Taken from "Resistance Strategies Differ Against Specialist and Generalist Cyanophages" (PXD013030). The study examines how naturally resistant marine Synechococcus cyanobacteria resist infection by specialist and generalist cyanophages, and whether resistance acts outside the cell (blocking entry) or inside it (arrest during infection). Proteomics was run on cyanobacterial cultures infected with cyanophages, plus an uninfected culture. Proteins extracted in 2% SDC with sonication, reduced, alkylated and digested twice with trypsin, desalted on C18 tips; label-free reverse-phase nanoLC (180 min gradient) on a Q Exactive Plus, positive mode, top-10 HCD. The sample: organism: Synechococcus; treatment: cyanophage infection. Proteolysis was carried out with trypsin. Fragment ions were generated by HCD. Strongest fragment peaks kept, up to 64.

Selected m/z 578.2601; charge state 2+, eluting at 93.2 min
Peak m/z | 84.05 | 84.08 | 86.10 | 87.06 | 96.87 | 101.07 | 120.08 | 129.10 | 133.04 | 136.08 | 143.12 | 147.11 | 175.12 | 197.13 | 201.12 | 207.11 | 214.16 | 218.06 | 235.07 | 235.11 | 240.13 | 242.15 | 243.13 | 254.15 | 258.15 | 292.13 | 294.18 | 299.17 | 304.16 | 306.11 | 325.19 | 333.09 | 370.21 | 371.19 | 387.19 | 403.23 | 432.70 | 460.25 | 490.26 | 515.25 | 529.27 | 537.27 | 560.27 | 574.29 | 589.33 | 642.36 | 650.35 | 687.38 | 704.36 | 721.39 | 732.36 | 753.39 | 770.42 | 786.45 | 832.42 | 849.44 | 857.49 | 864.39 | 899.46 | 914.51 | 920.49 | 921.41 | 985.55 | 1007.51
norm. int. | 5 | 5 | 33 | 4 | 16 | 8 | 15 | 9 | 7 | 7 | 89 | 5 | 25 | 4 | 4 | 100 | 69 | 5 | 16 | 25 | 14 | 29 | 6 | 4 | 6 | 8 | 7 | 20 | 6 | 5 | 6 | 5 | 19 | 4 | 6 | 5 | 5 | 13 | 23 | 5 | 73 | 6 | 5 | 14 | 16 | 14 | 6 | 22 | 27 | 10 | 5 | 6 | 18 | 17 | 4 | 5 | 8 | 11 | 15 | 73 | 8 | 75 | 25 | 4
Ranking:
1) SFGC(cam)DVSVER 99%
Mods: carbamidomethylation on C4
Calculated monoisotopic mass: 1154.5026 Da
Mass error: +2.6 ppm
Matched intensity: 32%
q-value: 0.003
Measured neutral mass: 1154.506 Da
Peptide ends: one end was not made by the enzyme
Order taken from the database: S1-F2
Peak identities: 175.12 is y1 +R | 304.16 is y2 +E | 403.23 is y3 +V | 490.26 is y4 +S | 589.33 is y5 +V | 704.36 is y6 +D | 864.39 is y7 +C(cam) | 432.70 is y7^2 | 921.41 is y8 +G | 235.11 is b2 +SF | 292.13 is b3 +G | 207.11 is a2 | 333.09 is GC(cam)D internal | 84.05 is imm E-18 | 120.08 is imm F | 133.04 is imm C(cam)